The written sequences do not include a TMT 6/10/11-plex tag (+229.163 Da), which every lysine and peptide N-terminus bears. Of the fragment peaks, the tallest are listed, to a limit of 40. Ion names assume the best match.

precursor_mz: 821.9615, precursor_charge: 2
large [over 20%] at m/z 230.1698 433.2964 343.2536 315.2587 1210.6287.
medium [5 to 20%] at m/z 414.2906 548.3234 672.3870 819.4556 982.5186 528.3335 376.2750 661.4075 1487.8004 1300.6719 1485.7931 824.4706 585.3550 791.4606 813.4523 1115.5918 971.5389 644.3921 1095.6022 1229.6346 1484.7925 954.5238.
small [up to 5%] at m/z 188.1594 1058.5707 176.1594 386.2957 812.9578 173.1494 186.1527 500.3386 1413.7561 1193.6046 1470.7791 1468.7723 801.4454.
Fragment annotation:
230.1698  tag ion
315.2587  a(1)
343.2536  b(1)
376.2750  y(1)
386.2957  a(2)
414.2906  b(2)
433.2964  y(2)
500.3386  a(3)
528.3335  b(3)
548.3234  y(3)
585.3550  b(4)
644.3921  a(5)
661.4075  y(4)
672.3870  b(5)
791.4606  a(6)
801.4454  b(6)-H2O
812.9578  p-H2O²⁺
813.4523  p-NH3²⁺
819.4556  b(6)
824.4706  y(5)
954.5238  a(7)
971.5389  y(6)
982.5186  b(7)
1058.5707  y(7)
1095.6022  b(8)
1115.5918  y(8)
1193.6046  b(9)-NH3
1210.6287  b(9)
1229.6346  y(9)
1300.6719  y(10)
Call: IANGSFYLDGK
Probability correct: 99%
Other possibilities: n/a
Modifications: only the fixed ones; Theoretical neutral mass: 1641.9132 Da; Mass error: -2.9 ppm; Bond coverage: 10 of 10; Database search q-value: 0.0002; Order taken from the database: none

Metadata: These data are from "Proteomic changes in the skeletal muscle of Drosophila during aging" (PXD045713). The material is from Drosophila melanogaster. Sample details: run type: fraction series; strain: w1118; material: thorax (skeletal muscle), male; mixed conditions: age 1 week and 8 weeks; fraction: 1. Protein digestion was performed with trypsin. Precursors were fragmented using HCD; instrument: Orbitrap Fusion.